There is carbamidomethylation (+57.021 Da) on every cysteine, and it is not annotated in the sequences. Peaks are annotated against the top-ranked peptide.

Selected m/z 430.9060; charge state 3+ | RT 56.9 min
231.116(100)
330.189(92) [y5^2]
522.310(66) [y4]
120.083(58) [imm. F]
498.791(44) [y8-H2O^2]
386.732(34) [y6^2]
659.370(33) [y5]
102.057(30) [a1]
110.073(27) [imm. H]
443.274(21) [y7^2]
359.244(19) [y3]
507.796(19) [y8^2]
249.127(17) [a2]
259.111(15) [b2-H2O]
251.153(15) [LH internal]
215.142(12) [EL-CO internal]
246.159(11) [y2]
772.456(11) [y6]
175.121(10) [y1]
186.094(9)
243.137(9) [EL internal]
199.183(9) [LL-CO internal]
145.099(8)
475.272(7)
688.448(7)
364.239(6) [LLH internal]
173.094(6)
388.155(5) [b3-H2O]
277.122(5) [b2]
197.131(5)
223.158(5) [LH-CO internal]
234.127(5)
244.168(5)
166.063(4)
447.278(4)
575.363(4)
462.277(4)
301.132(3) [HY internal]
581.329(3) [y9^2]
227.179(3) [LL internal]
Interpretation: EFELLHYLAR
Confidence: very high
Modifications: none; Molecular formula: C61H91N15O16; Error: +15.0 ppm; Explained intensity: 78%; Bond coverage: 9 of 9; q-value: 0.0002; Protein's organism: Carnobacterium maltaromaticum; Neutral mass: 1289.696 Da

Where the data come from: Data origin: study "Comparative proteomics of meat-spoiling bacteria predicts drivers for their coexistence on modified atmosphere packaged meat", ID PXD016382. Conditions of this sample: material: bacterial cells; medium: meat simulation medium; time: exponential growth phase. Protease: trypsin. MS2 spectra: HCD, acquired on Q Exactive HF-X.